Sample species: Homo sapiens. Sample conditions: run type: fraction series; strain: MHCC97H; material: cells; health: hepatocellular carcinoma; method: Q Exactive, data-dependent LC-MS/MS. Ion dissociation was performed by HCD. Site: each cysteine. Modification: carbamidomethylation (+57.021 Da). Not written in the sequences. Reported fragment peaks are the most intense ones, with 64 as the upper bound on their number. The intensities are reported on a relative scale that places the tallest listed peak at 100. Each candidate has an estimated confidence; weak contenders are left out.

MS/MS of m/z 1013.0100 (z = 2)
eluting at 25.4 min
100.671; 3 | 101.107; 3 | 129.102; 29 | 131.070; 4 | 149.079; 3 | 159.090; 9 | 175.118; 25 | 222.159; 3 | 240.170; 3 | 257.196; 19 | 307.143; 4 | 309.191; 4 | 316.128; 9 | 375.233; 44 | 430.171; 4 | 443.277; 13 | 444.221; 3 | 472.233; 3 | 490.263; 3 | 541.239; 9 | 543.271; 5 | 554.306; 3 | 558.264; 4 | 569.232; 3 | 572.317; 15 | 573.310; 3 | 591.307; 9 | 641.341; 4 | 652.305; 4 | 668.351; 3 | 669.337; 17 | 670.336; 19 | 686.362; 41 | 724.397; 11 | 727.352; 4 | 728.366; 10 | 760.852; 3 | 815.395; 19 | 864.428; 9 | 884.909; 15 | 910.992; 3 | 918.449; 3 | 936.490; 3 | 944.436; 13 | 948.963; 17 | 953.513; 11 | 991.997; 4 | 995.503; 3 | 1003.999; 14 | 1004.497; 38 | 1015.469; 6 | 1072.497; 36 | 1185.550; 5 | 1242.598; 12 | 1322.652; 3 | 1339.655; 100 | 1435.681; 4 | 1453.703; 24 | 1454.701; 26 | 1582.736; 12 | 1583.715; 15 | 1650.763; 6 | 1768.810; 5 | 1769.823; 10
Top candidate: KKWENPGLGAESHTDSLR (almost certain)
Calculated mass: 2024.0076 Da | Precursor mass error: -1.0 ppm | Species: Homo sapiens | Measured neutral mass: 2024.005 Da | Stretches of unproven order: G7-L8, S16-L17
Ions assigned: 1339.655: y13, 375.233: y3, 686.362: b5, 1004.497: p-NH3²⁺, 1072.497: y10, 1454.701: y14 iso1, 175.118: y1, 1453.703: y14, 670.336: y13²⁺, 257.196: b2, 815.395: y7, 669.337: b5-NH3, 948.963: y17²⁺, 572.317: b4, 884.909: y16²⁺, 1003.999: p-H2O²⁺, 944.436: y8, 443.277: b3, 1242.598: y12, 1582.736: y15, 953.513: b8, 728.366: y6, 591.307: y5, 316.128: int WE, 159.090: imm(W), 1015.469: y9, 1650.763: b15, 1768.810: y16, 558.264: int KWEN, 1435.681: y14-H2O, 727.352: y14²⁺, 430.171: int WEN, 1322.652: y13-NH3, 936.490: b8-NH3, 668.351: b5-H2O, 490.263: y4, 554.306: b4-H2O, 240.170: b2-NH3, 444.221: int KWE, 101.107: a1